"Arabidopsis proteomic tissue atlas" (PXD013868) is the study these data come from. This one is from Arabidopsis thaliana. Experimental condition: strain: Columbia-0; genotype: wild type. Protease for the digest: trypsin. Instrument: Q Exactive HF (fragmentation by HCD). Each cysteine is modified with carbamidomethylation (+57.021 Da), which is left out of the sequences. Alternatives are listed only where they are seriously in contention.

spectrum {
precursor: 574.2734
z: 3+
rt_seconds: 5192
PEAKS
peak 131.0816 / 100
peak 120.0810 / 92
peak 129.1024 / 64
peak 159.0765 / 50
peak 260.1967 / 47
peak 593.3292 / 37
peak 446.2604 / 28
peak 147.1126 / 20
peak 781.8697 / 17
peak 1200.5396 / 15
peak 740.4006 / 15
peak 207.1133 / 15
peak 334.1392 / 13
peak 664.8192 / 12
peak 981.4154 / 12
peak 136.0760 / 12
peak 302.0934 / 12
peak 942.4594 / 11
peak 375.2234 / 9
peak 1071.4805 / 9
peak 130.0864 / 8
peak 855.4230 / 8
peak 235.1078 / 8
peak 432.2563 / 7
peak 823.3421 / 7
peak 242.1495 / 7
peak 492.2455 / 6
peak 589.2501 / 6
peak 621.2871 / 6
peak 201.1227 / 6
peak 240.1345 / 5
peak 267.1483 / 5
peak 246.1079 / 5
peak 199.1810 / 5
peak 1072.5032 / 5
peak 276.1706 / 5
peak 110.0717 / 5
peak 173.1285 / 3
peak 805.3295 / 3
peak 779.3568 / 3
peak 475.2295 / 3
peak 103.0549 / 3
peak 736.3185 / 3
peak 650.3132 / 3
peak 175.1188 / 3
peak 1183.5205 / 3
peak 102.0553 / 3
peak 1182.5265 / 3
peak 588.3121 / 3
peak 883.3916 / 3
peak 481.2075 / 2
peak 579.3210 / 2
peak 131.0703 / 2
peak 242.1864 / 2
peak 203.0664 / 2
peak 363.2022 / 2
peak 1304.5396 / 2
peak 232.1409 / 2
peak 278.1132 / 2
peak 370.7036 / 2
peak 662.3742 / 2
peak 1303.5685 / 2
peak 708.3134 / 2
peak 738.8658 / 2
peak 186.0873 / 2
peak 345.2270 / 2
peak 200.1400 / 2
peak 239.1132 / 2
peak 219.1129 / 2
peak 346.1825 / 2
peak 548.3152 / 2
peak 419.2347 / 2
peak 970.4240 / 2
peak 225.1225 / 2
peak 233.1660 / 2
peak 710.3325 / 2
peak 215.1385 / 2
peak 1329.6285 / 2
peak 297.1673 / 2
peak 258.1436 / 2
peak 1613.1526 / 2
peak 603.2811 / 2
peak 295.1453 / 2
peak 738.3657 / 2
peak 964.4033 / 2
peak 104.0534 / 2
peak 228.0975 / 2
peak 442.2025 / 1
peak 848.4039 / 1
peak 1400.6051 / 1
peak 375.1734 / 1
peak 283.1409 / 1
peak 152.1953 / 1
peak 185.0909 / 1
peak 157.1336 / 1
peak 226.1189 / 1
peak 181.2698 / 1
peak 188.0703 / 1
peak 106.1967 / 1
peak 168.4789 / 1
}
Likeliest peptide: SASFKEESDFFADLK
Assignment confidence: 0.99
Also possible: none
Modifications: none
Chemical formula: C78H113N17O27
Monoisotopic mass: 1719.7992 Da
Intensity explained: 78%
Assignments: 102.0553: imm(E), 120.0810: imm(F), 129.1024: y1-H2O, 130.0864: y1-NH3, 131.0816: a2, 147.1126: y1, 159.0765: b2, 203.0664: internal-SD, 207.1133: internal-SF-CO, 219.1129: internal-FA, 228.0975: b3-H2O, 235.1078: internal-SF, 240.1345: internal-KE-H2O, 242.1864: y2-H2O, 246.1079: b3, 258.1436: internal-KE, 260.1967: y2, 267.1483: internal-FF-CO, 276.1706: internal-FK, 295.1453: internal-FF, 297.1673: y5 2+, 334.1392: internal-FAD, 363.2022: internal-SFK, 370.7036: y6 2+, 375.2234: y3, 446.2604: y4, 481.2075: internal-DFFA, 492.2455: internal-SFKE, 593.3292: y5, 650.3132: b6, 664.8192: y11 2+, 740.4006: y6, 779.3568: b7, 781.8697: y13 2+, 855.4230: y7, 942.4594: y8, 981.4154: b9, 1182.5265: y10-H2O, 1183.5205: y10-NH3, 1200.5396: y10